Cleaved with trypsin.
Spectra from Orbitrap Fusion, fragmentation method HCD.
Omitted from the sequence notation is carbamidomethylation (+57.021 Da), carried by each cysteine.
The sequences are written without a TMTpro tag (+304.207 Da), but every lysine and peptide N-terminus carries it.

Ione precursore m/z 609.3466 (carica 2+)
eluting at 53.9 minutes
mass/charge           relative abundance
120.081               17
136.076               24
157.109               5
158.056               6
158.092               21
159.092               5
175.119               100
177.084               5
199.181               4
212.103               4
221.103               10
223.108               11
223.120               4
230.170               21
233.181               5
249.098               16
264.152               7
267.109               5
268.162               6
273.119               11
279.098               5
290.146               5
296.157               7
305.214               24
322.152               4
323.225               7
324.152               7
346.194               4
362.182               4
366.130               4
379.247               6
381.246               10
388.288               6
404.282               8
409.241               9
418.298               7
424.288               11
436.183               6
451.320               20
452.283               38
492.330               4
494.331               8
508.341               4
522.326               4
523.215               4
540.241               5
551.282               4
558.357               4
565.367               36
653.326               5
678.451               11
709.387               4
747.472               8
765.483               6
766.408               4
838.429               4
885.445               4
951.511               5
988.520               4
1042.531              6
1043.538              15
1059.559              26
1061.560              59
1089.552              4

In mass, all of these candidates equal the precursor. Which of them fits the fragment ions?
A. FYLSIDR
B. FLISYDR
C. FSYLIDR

B

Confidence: 0.99
Labelled peaks: y1 (175.12) | y2 (290.15) | y4 (540.24) | y5 (653.33) | y6 (766.41) | b1 (452.28) | b2 (565.37) | b3 (678.45) | b4 (765.48) | y1-H2O (157.11) | y1-NH3 (158.09) | y2-NH3 (273.12) | y3-NH3 (436.18) | y4-NH3 (523.22) | b4-H2O (747.47) | a1 (424.29) | int(YD) (279.10) | int(SYD) (366.13) | imm(F) (120.08) | imm(Y) (136.08) | intact tag (305.21)